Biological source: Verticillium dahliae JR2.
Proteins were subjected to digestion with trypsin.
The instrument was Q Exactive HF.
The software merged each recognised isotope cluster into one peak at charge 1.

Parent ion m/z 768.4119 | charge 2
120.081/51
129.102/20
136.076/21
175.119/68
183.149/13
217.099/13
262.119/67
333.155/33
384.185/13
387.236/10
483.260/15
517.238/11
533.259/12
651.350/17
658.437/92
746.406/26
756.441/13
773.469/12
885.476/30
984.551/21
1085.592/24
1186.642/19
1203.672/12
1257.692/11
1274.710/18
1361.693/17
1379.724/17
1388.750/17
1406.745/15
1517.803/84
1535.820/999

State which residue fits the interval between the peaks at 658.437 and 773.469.
With a residue mass of 115.027, aspartate (D) matches the gap of 115.032.

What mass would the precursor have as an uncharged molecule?
Take the m/z, subtract 1.00728, multiply what remains by 2, and you get 1534.809 Da.

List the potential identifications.
FNATTVEDLITRR
Confidence: 99%
Not ruled out: none

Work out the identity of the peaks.
precursor 1535.82, y5 658.44, y1 175.12, b2 262.12, immonium F 120.08, b3 333.16, y7-NH3 885.48, y9-NH3 1085.59, y8-NH3 984.55, y10-NH3 1186.64, y11 1274.71, y12 1388.75, y6-NH3 756.44, y10 1203.67, y6 773.47, b5-H2O 517.24, y11-NH3 1257.69, y6++ 387.24

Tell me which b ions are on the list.
b2 and b3.

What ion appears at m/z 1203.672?
The ion observed at m/z 1203.672 is y10. It represents the last 10 residues (TTVEDLITRR), charge 1+.

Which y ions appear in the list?
y1, y5, y6, y10, y11 and y12.

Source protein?
Thiamine thiazole synthase (thi4, U6EAH4), residues 169 to 181.